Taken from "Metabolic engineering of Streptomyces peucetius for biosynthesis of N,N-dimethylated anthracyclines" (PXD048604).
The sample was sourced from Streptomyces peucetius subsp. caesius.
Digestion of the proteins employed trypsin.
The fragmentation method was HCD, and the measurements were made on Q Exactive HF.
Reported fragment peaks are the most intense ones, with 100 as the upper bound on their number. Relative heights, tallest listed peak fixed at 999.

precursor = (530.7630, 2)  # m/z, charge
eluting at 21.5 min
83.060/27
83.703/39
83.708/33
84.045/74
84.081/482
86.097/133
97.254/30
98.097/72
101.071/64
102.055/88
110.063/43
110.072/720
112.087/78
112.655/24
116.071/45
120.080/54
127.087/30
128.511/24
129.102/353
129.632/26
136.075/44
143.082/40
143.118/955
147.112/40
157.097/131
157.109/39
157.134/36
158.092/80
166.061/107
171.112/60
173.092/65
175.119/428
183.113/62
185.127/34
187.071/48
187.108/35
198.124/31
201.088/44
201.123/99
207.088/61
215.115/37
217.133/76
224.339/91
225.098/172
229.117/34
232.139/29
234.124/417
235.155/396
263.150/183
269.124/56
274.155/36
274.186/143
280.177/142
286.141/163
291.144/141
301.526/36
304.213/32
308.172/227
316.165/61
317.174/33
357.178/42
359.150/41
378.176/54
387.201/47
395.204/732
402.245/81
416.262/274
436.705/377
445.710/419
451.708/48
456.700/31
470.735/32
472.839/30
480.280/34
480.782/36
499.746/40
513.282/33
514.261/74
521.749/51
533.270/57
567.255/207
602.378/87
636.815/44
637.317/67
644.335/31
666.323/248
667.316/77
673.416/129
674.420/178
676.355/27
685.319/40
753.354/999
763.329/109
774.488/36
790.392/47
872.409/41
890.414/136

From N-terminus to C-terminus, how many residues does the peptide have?
9 residues.

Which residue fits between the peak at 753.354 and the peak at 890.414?
For a gap of 137.060, the match is histidine (H), with residue mass 137.059.

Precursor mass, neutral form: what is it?
(m/z − 1.00728) × 2 = 1059.511 Da.

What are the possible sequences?
1) (cam)-LHSVGDYGR: 85%

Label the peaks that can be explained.
175.119 → y1
232.139 → y2
567.255 → y5
753.354 → y7
890.414 → y8
445.710 → y8^2+
171.112 → b1
308.172 → b2
395.204 → b3
666.323 → b6
157.109 → y1-H2O
158.092 → y1-NH3
215.115 → y2-NH3
378.176 → y3-NH3
872.409 → y8-H2O
436.705 → y8-H2O^2+
143.118 → a1
280.177 → a2
129.102 → internal VG-CO
157.097 → internal VG
187.108 → internal SV
207.088 → internal HS-H2O
225.098 → internal HS
86.097 → immonium L/I
110.072 → immonium H
112.087 → immonium R-NH3
136.075 → immonium Y

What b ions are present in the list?
b1, b2, b3 and b6.

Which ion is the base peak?
m/z 753.354 is due to y7, that is, the last 7 residues (SVGDYGR), charge 1+.

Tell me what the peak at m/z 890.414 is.
At m/z 890.414 the ion is y8, which denotes the last 8 residues (HSVGDYGR), charge 1+.

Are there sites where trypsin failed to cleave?
None present.